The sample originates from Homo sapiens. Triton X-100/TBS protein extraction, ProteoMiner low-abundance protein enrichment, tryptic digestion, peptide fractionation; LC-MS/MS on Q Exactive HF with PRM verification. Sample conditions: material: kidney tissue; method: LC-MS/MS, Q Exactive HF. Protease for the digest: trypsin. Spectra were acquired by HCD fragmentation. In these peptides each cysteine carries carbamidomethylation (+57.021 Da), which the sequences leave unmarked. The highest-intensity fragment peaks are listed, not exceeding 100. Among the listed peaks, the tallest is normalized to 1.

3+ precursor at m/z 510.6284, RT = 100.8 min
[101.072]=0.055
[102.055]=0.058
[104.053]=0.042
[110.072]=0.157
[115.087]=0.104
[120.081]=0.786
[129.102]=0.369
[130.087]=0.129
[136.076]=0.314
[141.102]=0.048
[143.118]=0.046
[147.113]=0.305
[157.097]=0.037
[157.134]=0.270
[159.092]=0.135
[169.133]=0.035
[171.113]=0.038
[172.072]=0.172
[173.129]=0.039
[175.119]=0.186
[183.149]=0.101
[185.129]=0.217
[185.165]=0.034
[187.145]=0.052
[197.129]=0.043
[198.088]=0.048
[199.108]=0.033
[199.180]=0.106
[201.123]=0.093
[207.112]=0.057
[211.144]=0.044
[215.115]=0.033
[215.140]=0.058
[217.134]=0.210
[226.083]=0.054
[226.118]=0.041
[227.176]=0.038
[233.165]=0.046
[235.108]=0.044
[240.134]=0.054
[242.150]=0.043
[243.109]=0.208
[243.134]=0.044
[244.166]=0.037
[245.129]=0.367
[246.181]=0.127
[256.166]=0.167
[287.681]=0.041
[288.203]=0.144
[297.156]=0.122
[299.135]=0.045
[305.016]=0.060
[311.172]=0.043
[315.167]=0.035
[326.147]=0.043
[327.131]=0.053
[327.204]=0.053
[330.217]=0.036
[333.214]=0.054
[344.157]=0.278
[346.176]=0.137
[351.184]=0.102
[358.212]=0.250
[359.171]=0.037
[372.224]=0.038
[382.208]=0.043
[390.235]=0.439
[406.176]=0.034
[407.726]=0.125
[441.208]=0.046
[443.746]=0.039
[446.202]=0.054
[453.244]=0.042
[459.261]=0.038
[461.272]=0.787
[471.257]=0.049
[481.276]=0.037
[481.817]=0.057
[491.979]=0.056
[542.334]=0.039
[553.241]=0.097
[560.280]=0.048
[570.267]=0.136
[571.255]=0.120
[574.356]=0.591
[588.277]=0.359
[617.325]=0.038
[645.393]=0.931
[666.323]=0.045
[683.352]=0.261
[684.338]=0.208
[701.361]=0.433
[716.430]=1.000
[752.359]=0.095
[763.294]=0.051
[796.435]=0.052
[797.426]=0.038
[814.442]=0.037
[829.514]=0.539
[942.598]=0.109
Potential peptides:
1) NGATPFILAAIAGSVK - confident, 99%
Modifications: none
Formula: C70H116N18O20
Mass error: +1.3 ppm
Explained intensity: 76%
Bonds covered: 14 of 15
Protein's organism: Homo sapiens
Observed mass: 1528.863 Da
Order not fixed by the main ion series: N1-G2
Assignments:
* 120.081 = imm(F)
* 129.102 = y(1)-H2O
* 130.087 = y(1)-NH3
* 147.113 = y(1)
* 157.134 = int. LA-CO
* 171.113 = int. TP-CO
* 172.072 = b(2)
* 185.129 = int. LA
* 199.108 = int. TP
* 199.180 = int. IL-CO
* 215.115 = a(3)
* 217.134 = int. PF-CO
* 226.083 = b(3)-NH3
* 227.176 = int. IL
* 242.150 = int. IAG
* 243.109 = b(3)
* 245.129 = int. PF
* 246.181 = y(2)
* 256.166 = int. LAA
* 287.681 = y(6)^2+
* 315.167 = int. AGSV
* 326.147 = b(4)-H2O
* 327.131 = b(4)-NH3
* 327.204 = int. AAIA
* 333.214 = y(3)
* 344.157 = b(4)
* 346.176 = int. TPF
* 358.212 = int. PFI
* 372.224 = y(4)-H2O
* 390.235 = y(4)
* 441.208 = b(5)
* 459.261 = int. TPFI
* 461.272 = y(5)
* 542.334 = int. PFILA
* 560.280 = a(6)
* 570.267 = b(6)-H2O
* 571.255 = b(6)-NH3
* 574.356 = y(6)
* 588.277 = b(6)
* 645.393 = y(7)
* 683.352 = b(7)-H2O
* 684.338 = b(7)-NH3
* 701.361 = b(7)
* 716.430 = y(8)
* 796.435 = b(8)-H2O
* 797.426 = b(8)-NH3
* 814.442 = b(8)
* 829.514 = y(9)
* 942.598 = y(10)